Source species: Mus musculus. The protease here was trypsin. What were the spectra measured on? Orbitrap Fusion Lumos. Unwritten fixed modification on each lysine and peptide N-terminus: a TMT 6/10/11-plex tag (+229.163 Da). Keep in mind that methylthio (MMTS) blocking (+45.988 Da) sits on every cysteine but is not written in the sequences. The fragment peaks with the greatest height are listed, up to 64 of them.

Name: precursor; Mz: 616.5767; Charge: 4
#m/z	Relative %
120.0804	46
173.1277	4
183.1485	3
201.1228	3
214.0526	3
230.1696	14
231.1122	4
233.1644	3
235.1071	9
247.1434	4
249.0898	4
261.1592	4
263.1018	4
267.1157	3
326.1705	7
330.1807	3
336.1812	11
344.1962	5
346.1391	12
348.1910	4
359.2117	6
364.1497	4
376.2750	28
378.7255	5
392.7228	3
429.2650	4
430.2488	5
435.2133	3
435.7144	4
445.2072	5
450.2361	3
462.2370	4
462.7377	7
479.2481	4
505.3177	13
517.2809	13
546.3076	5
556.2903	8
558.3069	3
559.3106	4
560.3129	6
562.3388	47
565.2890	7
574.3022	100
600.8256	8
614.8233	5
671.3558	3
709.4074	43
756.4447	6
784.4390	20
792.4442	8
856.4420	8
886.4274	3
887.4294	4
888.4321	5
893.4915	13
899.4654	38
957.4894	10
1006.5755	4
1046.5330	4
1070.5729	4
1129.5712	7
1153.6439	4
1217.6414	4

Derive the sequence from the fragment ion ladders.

The 4+ precursor ion, m/z 616.5767, has neutral mass 2462.278 Da.

y series, reading in from the C-terminus, initial value water plus a proton (19.018):
y1 376.2750: +357.2572 = K(+229.16)
y2 505.3177: +129.0427 = E
y3 562.3388: +57.0211 = G
y4 709.4074: +147.0686 = F
y5 856.4420: +147.0346 = M(+15.99)
y6 957.4894: +101.0474 = T
y7 1070.5729: +113.0835 = L/I
y8 1217.6414: +147.0685 = F
Taking the last y ion from MH+ leaves 1245.64 = unidentified residues

b-ion ladder, read starting at the N-terminus, from a single proton (1.007):
b1 359.2117: +358.2044 = E with the terminal +229.16
b2 430.2488: +71.0371 = A
b3 517.2809: +87.0321 = S
b4 574.3022: +57.0213 = G
b5 671.3558: +97.0536 = P
b6 784.4390: +113.0832 = L/I
b7 899.4654: +115.0264 = possibly D
b8 1046.5330: +147.0676 = F

Across the two ladders, b 1046.5330 to the complement of y 1217.6414: 200.12 = a gap that fits L/I + S, or T + V (order open)

Partial sequence: EASGPL[gap 115.0264]F[gap 200.12]FLTM(+15.99)FGEK. L is written for L/I.

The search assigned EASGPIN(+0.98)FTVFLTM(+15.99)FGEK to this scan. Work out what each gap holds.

115.0264 = N(+0.98) (calculated 115.027)
200.12 = TV (calculated 200.116)
Calculated mass 2462.281 Da; observed 2462.278 Da.

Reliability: 99%
Assigned peaks:
376.2750,y1+
505.3177,y2+
562.3388,y3+
709.4074,y4+
856.4420,y5+
957.4894,y6+
479.2481,y6++
1070.5729,y7+
1217.6414,y8+
359.2117,b1+
430.2488,b2+
517.2809,b3+
574.3022,b4+
671.3558,b5+
784.4390,b6+
899.4654,b7+
1046.5330,b8+
792.4442,y5-CH4SO+
893.4915,y6-CH4SO+
1006.5755,y7-CH4SO+
1153.6439,y8-CH4SO+
556.2903,b4-H2O+
1129.5712,b9-H2O+
546.3076,a4+
756.4447,a6+
173.1277,internal TV-CO
201.1228,internal TV
233.1644,internal FL-CO
235.1071,internal N(+0.98)F-CO
247.1434,internal VF
249.0898,internal TM(+15.99)
261.1592,internal FL
263.1018,internal N(+0.98)F
326.1705,internal PIN(+0.98)
330.1807,internal FTV-H2O
346.1391,internal N(+0.98)FT-H2O
348.1910,internal FTV
364.1497,internal N(+0.98)FT
120.0804,imm F
230.1696,cleaved tag